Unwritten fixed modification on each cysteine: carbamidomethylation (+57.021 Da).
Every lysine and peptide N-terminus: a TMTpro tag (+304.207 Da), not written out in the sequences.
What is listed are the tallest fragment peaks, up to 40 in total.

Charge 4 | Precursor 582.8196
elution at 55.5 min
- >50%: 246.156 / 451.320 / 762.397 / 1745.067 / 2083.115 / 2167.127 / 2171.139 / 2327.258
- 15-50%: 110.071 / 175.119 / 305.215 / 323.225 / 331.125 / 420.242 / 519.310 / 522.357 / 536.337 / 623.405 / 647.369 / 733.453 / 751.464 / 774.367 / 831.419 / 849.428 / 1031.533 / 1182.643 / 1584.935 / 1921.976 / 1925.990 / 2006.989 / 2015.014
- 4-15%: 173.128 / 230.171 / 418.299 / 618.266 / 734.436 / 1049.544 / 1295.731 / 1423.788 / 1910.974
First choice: DVQDSVTVSNEVQTAK (confident)
Error: +1.2 ppm
Matched intensity: 39%
Bond coverage: 10 of 15
Fragment annotation: 305.215 tag ion, 331.125 int(QDS), 420.242 b1, 451.320 y1, 519.310 b2, 522.357 y2, 623.405 y3, 647.369 b3, 733.453 y4-H2O, 734.436 y4-NH3, 751.464 y4, 762.397 b4, 831.419 b5-H2O, 849.428 b5, 1031.533 b7-H2O, 1049.544 b7

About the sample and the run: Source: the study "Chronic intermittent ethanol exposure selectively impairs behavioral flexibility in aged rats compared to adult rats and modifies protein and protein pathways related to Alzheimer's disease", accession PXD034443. The sample comes from Rattus norvegicus. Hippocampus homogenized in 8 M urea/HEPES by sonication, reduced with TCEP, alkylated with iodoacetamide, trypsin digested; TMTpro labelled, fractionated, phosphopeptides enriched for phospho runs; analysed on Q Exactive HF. Conditions of this sample: material: hippocampus; time: aged (70 weeks old at start); tmt mix: ethanol gavage and water gavage rats; fraction: 15. The proteins underwent trypsin digestion. The instrument used was Q Exactive HF.